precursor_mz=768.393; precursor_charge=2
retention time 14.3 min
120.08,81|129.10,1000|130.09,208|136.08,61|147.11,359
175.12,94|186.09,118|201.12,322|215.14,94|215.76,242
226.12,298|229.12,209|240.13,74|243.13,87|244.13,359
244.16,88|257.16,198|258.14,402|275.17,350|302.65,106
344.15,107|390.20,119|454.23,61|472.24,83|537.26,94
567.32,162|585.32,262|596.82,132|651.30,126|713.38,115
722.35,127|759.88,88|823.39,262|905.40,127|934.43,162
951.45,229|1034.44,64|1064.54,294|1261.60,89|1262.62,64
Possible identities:
* DLDKLQTANFDQK, secure
Matched intensity: 81% | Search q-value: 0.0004 | Protein: Uncharacterized protein (LOC100833521, I1H9V2) | Observed mass: 1534.771 Da | Order not shown by the fragments: D1-L2
Ions assigned: y1 at 147.11; y2 at 275.17; y3 at 390.20; y4 at 537.26; y5 at 651.30; y6 at 722.35; y7 at 823.39; y8 at 951.45; y9 at 1064.54; y10^2+ at 596.82; b2 at 229.12; b3 at 344.15; b4 at 472.24; b5 at 585.32; b6 at 713.38; b11 at 1261.60; y1-H2O at 129.10; y1-NH3 at 130.09; y2-H2O at 257.16; y2-NH3 at 258.14; y8-NH3 at 934.43; b4-H2O at 454.23; b5-H2O at 567.32; a2 at 201.12; precursor-NH3^2+ at 759.88; internal AN at 186.09; internal DK at 244.13; imm. F at 120.08

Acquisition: The material is from Brachypodium distachyon. Co-IP eluates run briefly on 12.5% SDS-PAGE, excised as single band, reduced, alkylated, in-gel trypsin digested; nanoLC on C18 PepMap 25 cm, 30 min gradient; Q Exactive HF-X top-15 DDA with HCD. The sample: material: leaf; health: healthy; extract: co-immunoprecipitation eluate, in-gel trypsin digest. The digestion used trypsin. The method of fragmentation was HCD.